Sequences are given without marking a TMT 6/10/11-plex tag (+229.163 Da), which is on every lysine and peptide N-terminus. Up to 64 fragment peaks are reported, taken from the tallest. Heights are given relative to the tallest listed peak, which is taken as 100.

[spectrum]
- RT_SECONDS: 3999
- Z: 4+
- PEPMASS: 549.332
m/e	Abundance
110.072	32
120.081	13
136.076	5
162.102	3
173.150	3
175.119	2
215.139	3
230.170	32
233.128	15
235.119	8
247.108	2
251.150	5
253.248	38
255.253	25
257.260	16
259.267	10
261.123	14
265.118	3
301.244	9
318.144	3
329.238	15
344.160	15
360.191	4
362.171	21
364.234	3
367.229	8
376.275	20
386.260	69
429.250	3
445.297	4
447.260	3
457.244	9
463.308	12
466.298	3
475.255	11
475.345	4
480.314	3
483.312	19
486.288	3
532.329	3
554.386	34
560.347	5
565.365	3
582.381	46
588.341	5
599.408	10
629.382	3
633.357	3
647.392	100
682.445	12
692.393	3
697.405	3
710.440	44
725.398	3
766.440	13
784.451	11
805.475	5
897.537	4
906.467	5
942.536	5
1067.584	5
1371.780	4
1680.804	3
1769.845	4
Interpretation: VGPVQLPYTLLHPSSK
Confidence: 0.99
Other contenders: nothing close
Elemental formula: C97[13C]8H170N22[15N]2O26
Calculated monoisotopic mass: 2193.2927 Da
Explained intensity: 74%
Cleavages seen: 11 of 15
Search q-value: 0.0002
Observed mass: 2193.299 Da
Labelled peaks:
ion	m/z
y4	647.392
b2	386.260
b4	582.381
b5	710.440
a4	554.386
immonium H	110.072
tag ion	230.170
int. PYT	362.171
y1	376.275
b3	483.312
int. PY-CO	233.128
int. PYT-H2O	344.160
b1	329.238
int. PY	261.123
y5-H2O	766.440
y2	463.308
a5	682.445
y5	784.451
int. LPYT	475.255
a1	301.244
int. HP	235.119
immonium Y	136.076
int. PYTLL	588.341
int. LH	251.150
y2-H2O	445.297
y10	1371.780
y6	897.537
y3-H2O	532.329
int. YT	265.118
int. TL	215.139
int. LLH	364.234
int. PYTLLH	725.398
y4-H2O	629.382
int. YT-H2O	247.108
Another precursor seems to contribute: ANAFLSPHHYDSEAILFNIK [z=5] - b3 486.288, b4 633.357, b8 1067.584, b14 1769.845

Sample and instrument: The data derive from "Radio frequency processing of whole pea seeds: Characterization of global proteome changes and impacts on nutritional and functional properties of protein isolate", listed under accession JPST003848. Species: Lathyrus oleraceus subsp. oleraceus. Experimental condition: material: seed protein isolate. Enzymatic digestion was performed using trypsin. The peptides were measured on Q Exactive.